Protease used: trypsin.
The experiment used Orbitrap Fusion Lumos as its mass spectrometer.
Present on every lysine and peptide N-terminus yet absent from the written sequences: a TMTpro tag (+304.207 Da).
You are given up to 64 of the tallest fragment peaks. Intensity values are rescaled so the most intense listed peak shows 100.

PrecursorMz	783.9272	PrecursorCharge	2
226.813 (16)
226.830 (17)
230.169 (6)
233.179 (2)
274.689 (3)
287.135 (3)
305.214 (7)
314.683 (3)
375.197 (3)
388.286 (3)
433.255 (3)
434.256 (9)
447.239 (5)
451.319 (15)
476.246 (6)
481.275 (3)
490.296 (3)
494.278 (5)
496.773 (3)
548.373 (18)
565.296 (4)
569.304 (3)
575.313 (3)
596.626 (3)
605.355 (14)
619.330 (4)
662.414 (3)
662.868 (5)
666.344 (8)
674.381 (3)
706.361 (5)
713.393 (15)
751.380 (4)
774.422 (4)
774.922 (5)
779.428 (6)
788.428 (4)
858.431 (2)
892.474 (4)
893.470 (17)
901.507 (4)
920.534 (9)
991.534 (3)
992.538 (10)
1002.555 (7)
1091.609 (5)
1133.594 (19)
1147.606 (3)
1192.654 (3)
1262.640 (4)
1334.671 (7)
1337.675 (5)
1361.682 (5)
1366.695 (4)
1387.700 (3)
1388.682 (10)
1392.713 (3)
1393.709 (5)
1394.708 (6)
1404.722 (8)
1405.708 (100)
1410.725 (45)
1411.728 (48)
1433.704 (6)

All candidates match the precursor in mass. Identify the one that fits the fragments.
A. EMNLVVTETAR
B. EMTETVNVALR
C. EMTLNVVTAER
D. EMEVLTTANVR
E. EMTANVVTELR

C, namely EMTLNVVTAER. Count the b and y ions that match: 7 for A, 7 for B, 16 for C, 5 for D and 7 for E.

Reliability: 99%
Identified fragments:
| m/z | ion |
|---|---|
| 287.135 | y2-NH3 |
| 305.214 | intact tag |
| 375.197 | y3 |
| 434.256 | b1 |
| 476.246 | y4 |
| 565.296 | b2 |
| 575.313 | y5 |
| 666.344 | b3 |
| 674.381 | y6 |
| 774.922 | precursor-H2O++ |
| 779.428 | b4 |
| 788.428 | y7 |
| 893.470 | b5 |
| 901.507 | y8 |
| 992.538 | b6 |
| 1002.555 | y9 |
| 1091.609 | b7 |
| 1133.594 | y10 |
| 1192.654 | b8 |